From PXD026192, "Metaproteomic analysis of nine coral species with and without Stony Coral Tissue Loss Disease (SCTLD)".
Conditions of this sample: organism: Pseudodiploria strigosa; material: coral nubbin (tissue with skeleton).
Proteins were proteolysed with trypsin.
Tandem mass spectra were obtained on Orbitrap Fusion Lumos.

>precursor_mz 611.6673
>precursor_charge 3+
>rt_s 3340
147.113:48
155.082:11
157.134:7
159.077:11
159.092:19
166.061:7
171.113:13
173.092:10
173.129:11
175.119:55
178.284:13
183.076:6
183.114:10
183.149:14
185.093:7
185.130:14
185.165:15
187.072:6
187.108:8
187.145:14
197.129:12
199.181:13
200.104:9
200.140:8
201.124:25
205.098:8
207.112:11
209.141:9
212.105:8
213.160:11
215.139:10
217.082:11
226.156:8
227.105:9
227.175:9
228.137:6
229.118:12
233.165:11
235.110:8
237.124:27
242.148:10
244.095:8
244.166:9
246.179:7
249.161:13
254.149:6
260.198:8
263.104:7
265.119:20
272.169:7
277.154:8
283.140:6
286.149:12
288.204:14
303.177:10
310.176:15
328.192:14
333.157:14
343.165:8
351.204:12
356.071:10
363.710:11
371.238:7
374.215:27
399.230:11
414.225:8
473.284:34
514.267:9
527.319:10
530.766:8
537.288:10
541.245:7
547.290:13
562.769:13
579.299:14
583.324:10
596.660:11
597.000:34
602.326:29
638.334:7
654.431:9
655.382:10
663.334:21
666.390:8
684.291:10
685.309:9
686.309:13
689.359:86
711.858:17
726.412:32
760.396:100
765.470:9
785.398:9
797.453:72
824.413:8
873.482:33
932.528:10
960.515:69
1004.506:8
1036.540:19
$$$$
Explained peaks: 157.134 (int. LA-CO); 159.077 (int. AS); 171.113 (int. VA); 175.119 (y1); 183.114 (b2-NH3); 185.130 (int. LA); 185.165 (int. VI-CO); 187.072 (int. AD); 200.104 (int. QA); 200.140 (b2); 201.124 (int. EV-CO); 207.112 (int. AY-CO); 213.160 (int. VI); 217.082 (int. SE); 229.118 (int. EV); 235.110 (int. AY); 242.148 (int. IQ); 249.161 (int. YL-CO); 277.154 (int. YL); 286.149 (y2-NH3); 303.177 (y2); 328.192 (b6²⁺); 363.710 (b7²⁺); 374.215 (y3); 399.230 (b8²⁺); 473.284 (y4); 527.319 (b5); 602.326 (y5); 655.382 (b6); 689.359 (y6); 726.412 (b7); 760.396 (y7); 797.453 (b8); 873.482 (y8); 960.515 (b9); 1036.540 (y9)
Possible sequences: {"KADVIQAAYLASEVAQR": 0.99}
Calculated mass: 1831.9792 Da
Error: +0.5 ppm
Bond coverage: 13 of 16
Precursor neutral mass: 1831.980 Da